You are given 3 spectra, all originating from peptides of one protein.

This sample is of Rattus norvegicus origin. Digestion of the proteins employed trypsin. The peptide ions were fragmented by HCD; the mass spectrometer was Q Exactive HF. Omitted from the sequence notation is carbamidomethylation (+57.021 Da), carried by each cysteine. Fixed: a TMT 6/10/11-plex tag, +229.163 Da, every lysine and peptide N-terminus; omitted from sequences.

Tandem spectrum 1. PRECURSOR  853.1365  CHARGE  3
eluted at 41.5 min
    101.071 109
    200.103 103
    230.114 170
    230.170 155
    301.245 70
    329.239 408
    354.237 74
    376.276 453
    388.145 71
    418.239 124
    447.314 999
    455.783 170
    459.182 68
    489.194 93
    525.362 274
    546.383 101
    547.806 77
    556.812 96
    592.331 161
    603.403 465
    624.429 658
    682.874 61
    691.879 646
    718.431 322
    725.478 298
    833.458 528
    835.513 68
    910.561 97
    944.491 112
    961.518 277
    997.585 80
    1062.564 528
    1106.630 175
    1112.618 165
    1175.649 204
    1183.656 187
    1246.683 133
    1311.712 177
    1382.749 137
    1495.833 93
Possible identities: {"VPVVTQGSDAQALTQDDGVAK": "99%"}
Fragment assignments:
    101.071 109 (immonium Q)
    200.103 103 (AQ internal)
    230.114 170 (TQ internal)
    230.170 155 (intact tag)
    301.245 70 (a1)
    329.239 408 (b1)
    354.237 74 (?)
    376.276 453 (y1)
    388.145 71 (QGSD internal)
    418.239 124 (?)
    447.314 999 (y2)
    455.783 170 (?)
    459.182 68 (?)
    489.194 93 (?)
    525.362 274 (b3)
    546.383 101 (y3)
    547.806 77 (?)
    556.812 96 (?)
    592.331 161 (?)
    603.403 465 (y4)
    624.429 658 (b4)
    682.874 61 (?)
    691.879 646 (?)
    718.431 322 (y5)
    725.478 298 (b5)
    833.458 528 (y6)
    835.513 68 (?)
    910.561 97 (b7)
    944.491 112 (y7-NH3)
    961.518 277 (y7)
    997.585 80 (b8)
    1062.564 528 (y8)
    1106.630 175 (?)
    1112.618 165 (b9)
    1175.649 204 (y9)
    1183.656 187 (b10)
    1246.683 133 (y10)
    1311.712 177 (b11)
    1382.749 137 (b12)
    1495.833 93 (b13)

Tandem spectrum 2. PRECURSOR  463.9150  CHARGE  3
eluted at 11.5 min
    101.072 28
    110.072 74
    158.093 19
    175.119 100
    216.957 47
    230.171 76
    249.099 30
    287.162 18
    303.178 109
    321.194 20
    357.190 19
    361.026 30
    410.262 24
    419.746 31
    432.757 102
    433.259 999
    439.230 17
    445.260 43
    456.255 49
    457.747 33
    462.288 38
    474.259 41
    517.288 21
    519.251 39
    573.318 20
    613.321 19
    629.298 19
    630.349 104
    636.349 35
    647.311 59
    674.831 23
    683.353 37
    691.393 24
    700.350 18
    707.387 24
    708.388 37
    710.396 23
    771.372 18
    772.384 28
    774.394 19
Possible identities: {"TNQGLQTDQR": "99%"}
Fragment assignments:
    101.072 28 (immonium Q)
    110.072 74 (?)
    158.093 19 (y1-NH3)
    175.119 100 (y1)
    216.957 47 (?)
    230.171 76 (intact tag)
    249.099 30 (?)
    287.162 18 (?)
    303.178 109 (y2)
    321.194 20 (?)
    357.190 19 (?)
    361.026 30 (?)
    410.262 24 (?)
    419.746 31 (?)
    432.757 102 (?)
    433.259 999 (?)
    439.230 17 (?)
    445.260 43 (b2)
    456.255 49 (?)
    457.747 33 (?)
    462.288 38 (?)
    474.259 41 (?)
    517.288 21 (?)
    519.251 39 (y4)
    573.318 20 (b3)
    613.321 19 (b4-NH3)
    629.298 19 (y5-H2O)
    630.349 104 (?)
    636.349 35 (?)
    647.311 59 (y5)
    674.831 23 (?)
    683.353 37 (?)
    691.393 24 (?)
    700.350 18 (?)
    707.387 24 (?)
    708.388 37 (?)
    710.396 23 (?)
    771.372 18 (?)
    772.384 28 (?)
    774.394 19 (?)

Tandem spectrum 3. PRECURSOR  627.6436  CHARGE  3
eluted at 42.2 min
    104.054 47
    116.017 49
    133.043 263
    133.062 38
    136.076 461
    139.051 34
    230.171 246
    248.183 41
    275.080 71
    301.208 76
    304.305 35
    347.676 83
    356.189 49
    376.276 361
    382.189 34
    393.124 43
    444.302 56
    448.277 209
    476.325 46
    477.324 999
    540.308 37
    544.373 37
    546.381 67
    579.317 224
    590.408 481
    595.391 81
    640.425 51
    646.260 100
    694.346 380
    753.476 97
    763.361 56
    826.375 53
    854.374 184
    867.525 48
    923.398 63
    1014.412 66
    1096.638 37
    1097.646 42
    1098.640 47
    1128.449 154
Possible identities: {"AFMDCCNYITK": "99%"}
Fragment assignments:
    104.054 47 (immonium M)
    116.017 49 (?)
    133.043 263 (immonium C(cam))
    133.062 38 (?)
    136.076 461 (immonium Y)
    139.051 34 (?)
    230.171 246 (intact tag)
    248.183 41 (?)
    275.080 71 (CN internal)
    301.208 76 (b1)
    304.305 35 (?)
    347.676 83 (?)
    356.189 49 (?)
    376.276 361 (y1)
    382.189 34 (?)
    393.124 43 (?)
    444.302 56 (?)
    448.277 209 (b2)
    476.325 46 (?)
    477.324 999 (y2)
    540.308 37 (?)
    544.373 37 (?)
    546.381 67 (?)
    579.317 224 (b3)
    590.408 481 (y3)
    595.391 81 (?)
    640.425 51 (?)
    646.260 100 (?)
    694.346 380 (b4)
    753.476 97 (y4)
    763.361 56 (?)
    826.375 53 (a5)
    854.374 184 (b5)
    867.525 48 (?)
    923.398 63 (?)
    1014.412 66 (b6)
    1096.638 37 (?)
    1097.646 42 (?)
    1098.640 47 (?)
    1128.449 154 (b7)

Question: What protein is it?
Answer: Complement C3 (C3, P01026).